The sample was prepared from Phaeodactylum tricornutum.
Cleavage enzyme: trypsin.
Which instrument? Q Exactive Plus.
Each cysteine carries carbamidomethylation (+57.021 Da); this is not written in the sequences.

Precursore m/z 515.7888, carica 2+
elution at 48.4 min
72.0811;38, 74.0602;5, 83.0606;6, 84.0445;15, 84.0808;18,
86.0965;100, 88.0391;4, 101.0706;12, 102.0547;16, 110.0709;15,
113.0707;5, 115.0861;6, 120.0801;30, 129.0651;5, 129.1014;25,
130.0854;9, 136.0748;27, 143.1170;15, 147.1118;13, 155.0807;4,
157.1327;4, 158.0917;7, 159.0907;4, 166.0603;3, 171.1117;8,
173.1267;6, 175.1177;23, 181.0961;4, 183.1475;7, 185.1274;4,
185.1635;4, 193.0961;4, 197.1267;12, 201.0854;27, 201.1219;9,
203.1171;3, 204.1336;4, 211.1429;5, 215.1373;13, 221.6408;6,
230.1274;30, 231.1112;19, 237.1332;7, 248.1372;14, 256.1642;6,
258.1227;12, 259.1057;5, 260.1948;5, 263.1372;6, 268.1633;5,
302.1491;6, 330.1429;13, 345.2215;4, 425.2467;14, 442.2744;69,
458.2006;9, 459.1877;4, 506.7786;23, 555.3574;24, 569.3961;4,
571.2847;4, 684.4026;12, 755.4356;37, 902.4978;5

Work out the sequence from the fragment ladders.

For the precursor at m/z 515.7888 in charge state 2+, the neutral mass is 1029.563 Da.

Stepping through the y ions from the C-terminus, beginning from water plus a proton (19.018):
y1 175.1177: +156.0999 = R
y3 345.2215: +170.1038 = possibly A + V, or G + L/I
y4 442.2744: +97.0529 = P
y5 555.3574: +113.0830 = L/I
y6 684.4026: +129.0452 = E
y7 755.4356: +71.0330 = A
y8 902.4978: +147.0622 = F
What remains between the final y ion and the whole peptide (MH+)? 128.07 = Q

Sequence with mass gaps: QFAELP<gap 170.1038>R. I and L are not distinguished.

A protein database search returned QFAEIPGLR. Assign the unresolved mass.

GL accounts for the 170.1038 gap (calc. 170.106).
Total: 1029.561 Da calculated, 1029.563 Da from the precursor.

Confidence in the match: almost certain
Peak labels: {"86.0965": "imm(L/I)", "442.2744": "y4", "755.4356": "y7", "120.0801": "imm(F)", "201.0854": "int AE", "555.3574": "y5", "506.7786": "precursor-H2O++", "175.1177": "y1", "102.0547": "imm(E)", "143.1170": "int GL-CO", "84.0445": "imm(E-H2O)", "248.1372": "a2", "425.2467": "y4-NH3", "330.1429": "b3-NH3", "258.1227": "b2-H2O", "684.4026": "y6", "101.0706": "a1", "458.2006": "b4-H2O", "171.1117": "int GL", "183.1475": "int IP-CO", "158.0917": "y1-NH3", "221.6408": "y4++", "259.1057": "b2-NH3", "268.1633": "int IPG", "211.1429": "int IP", "902.4978": "y8", "155.0807": "int PG", "459.1877": "b4-NH3", "345.2215": "y3", "571.2847": "b5-H2O"}